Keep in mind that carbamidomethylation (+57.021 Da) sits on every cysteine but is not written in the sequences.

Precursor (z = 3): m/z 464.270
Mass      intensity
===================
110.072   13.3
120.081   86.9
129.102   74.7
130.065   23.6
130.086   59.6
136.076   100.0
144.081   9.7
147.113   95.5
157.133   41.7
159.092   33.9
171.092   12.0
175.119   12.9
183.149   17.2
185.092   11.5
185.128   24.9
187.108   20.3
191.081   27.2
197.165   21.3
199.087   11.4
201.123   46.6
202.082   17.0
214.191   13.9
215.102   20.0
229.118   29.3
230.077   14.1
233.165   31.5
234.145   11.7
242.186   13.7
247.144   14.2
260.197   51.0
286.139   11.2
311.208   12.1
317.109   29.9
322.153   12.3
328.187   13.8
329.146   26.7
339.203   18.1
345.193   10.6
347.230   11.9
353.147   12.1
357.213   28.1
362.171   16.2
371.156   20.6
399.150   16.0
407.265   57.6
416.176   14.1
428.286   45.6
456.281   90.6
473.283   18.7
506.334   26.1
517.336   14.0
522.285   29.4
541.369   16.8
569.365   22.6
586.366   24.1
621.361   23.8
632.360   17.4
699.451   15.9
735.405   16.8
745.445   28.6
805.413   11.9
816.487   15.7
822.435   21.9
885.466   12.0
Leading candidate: KLDVLSNDVFIK (almost certain)
PTMs: none
Calculated mass: 1389.7868 Da
Intensity explained: 52%
Bonds covered: 10 of 11
Precursor neutral mass: 1389.788 Da
Residues the ladder does not order: K1-L2
Labelled peaks: 147.113 is y1 +K | 260.197 is y2 +I | 407.265 is y3 +F | 506.334 is y4 +V | 621.361 is y5 +D | 735.405 is y6 +N | 822.435 is y7 +S | 242.186 is b2 +KL | 357.213 is b3 +D | 456.281 is b4 +V | 569.365 is b5 +L | 885.466 is b8 +SND | 129.102 is y1-H2O | 130.086 is y1-NH3 | 805.413 is y7-NH3 | 339.203 is b3-H2O | 214.191 is a2 | 428.286 is a4 | 541.369 is a5 | 317.109 is internal SND | 328.187 is internal LDV | 329.146 is internal NDV | 362.171 is internal DVF | 416.176 is internal SNDV | 120.081 is imm. F

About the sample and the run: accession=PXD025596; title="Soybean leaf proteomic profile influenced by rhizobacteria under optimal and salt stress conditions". organism=Glycine max. Proteins were digested with trypsin. The experiment used Q Exactive HF as its mass spectrometer.